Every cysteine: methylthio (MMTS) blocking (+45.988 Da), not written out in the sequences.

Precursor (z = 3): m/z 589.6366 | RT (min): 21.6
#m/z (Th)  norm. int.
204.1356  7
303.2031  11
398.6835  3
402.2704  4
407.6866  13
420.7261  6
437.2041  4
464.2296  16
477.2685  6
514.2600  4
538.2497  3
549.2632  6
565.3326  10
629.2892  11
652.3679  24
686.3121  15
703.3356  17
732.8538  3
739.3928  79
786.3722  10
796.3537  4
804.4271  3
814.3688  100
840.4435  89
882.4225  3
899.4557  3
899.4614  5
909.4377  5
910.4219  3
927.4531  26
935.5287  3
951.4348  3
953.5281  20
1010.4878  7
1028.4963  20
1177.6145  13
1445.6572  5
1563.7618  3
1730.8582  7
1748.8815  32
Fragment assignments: 204.1356 = y(2); 303.2031 = y(3); 398.6835 = b(7)-18^2+; 402.2704 = y(4); 407.6866 = b(7)^2+; 420.7261 = y(8)^2+; 437.2041 = int. SSYV; 464.2296 = b(8)^2+; 477.2685 = y(9)^2+; 514.2600 = b(4); 549.2632 = b(10)-18^2+; 565.3326 = y(5); 629.2892 = b(5); 652.3679 = y(6); 686.3121 = b(6); 732.8538 = b(13)^2+; 739.3928 = y(7); 786.3722 = a(7); 796.3537 = b(7)-18; 814.3688 = b(7); 840.4435 = y(8); 899.4557 = a(8); 909.4377 = b(8)-18; 910.4219 = b(8)-17; 927.4531 = b(8); 935.5287 = y(9)-18; 953.5281 = y(9); 1010.4878 = b(9)-18; 1028.4963 = b(9); 1563.7618 = b(14)
Sequence: LREDDGQLTSSYVVGK - firm, 99%
Modified residues: none
Elemental formula: C75H123N21O28
Bonds covered: 11 of 15
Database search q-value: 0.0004
Source protein: Uncharacterized protein (Tb11.02.4390, Q385B5)
Protein positions: 394-409
Order not fixed by the main ion series: L1-D4, G15-K16

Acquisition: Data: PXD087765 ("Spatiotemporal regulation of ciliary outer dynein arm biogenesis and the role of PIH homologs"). The sample was taken from Trypanosoma brucei. The sample: genotype: PIH1D1 RNAi knockdown. Digestion was done with trypsin. The spectra were recorded on TripleTOF 5600.